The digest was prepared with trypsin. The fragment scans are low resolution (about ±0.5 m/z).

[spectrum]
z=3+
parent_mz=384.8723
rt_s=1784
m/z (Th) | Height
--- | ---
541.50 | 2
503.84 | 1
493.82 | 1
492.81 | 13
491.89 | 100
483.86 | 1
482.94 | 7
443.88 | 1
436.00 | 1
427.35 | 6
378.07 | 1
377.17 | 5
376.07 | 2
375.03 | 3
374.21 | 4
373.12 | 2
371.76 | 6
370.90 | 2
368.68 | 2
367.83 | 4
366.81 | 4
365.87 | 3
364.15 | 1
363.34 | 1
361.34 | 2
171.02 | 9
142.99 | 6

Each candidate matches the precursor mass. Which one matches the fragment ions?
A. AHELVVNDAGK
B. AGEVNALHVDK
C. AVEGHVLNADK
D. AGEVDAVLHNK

Choose C, AVEGHVLNADK.

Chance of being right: 98%
Annotated peaks: 491.89 y9++, 171.02 b2, 482.94 y9-H2O++, 142.99 a2, 427.35 y8++, 541.50 y10++